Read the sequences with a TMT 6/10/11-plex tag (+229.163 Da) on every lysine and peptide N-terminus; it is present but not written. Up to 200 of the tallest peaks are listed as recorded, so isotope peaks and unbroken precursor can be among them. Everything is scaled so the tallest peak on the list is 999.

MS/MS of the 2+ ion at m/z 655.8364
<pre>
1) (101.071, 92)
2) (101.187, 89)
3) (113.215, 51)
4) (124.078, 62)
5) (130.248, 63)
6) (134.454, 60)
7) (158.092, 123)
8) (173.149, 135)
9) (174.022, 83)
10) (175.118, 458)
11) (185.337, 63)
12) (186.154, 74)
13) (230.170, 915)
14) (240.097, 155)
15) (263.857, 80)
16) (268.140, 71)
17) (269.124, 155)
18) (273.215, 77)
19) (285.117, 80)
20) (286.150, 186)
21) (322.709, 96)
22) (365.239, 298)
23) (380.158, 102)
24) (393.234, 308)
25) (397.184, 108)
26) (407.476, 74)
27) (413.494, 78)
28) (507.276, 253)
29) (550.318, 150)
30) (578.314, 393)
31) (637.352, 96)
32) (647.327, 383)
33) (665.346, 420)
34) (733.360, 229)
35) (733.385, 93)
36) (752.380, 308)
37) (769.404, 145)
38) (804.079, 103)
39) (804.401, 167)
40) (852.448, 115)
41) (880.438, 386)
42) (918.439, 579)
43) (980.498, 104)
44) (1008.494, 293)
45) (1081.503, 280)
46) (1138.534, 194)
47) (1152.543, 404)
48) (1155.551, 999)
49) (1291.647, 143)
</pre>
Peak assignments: [(175.118, "y1"), (733.360, "y6"), (804.401, "y7"), (918.439, "y8"), (393.234, "b1"), (507.276, "b2"), (578.314, "b3"), (665.346, "b4"), (752.380, "b5"), (880.438, "b6"), (1008.494, "b7"), (158.092, "y1-17"), (286.150, "y2-17"), (365.239, "a1"), (550.318, "a3"), (637.352, "a4"), (980.498, "a7"), (647.327, "parent-17(2+)"), (101.071, "Imm-Q"), (230.170, "cleaved tag")]
Peptide matches:
  YNASSQQQR: 0.99
Calculated monoisotopic mass: 1309.6578 Da | Share of listed intensity explained: 59% | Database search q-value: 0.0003 | Taxon: Canis lupus | Measured neutral mass: 1309.658 Da

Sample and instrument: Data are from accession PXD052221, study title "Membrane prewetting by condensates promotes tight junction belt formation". The sample under study is from Canis lupus familiaris. Recorded for this sample: strain: MDCK-II. Proteolytic enzyme: trypsin. Spectra were acquired on Orbitrap Fusion Lumos.